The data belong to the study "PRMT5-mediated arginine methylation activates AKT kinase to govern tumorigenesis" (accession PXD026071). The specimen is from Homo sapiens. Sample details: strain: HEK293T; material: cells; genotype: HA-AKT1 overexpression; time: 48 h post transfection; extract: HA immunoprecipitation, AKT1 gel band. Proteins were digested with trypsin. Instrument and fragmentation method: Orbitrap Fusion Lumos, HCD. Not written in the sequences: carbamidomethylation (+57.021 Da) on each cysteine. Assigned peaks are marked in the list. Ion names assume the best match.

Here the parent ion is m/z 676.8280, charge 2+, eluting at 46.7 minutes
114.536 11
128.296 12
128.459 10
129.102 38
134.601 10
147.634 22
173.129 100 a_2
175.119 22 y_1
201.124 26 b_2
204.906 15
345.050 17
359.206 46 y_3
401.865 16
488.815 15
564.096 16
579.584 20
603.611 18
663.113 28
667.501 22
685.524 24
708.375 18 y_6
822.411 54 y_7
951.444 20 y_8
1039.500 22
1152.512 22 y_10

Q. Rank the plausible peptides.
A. SLNSENSYVSPR
Assignment confidence: 0.99
Other contenders: n/a

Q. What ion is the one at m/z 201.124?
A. The peak at m/z 201.124 is assigned to b_2, which represents the first 2 residues (SL), charge 1+.

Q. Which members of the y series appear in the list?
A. y1, y3, y6, y7, y8 and y10.

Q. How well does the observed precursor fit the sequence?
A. Against the calculated m/z of 676.8257, the error is +3.4 ppm.

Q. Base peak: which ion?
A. The annotation at m/z 173.129 is a_2, which stands for the first 2 residues (SL), charge 1+, minus CO.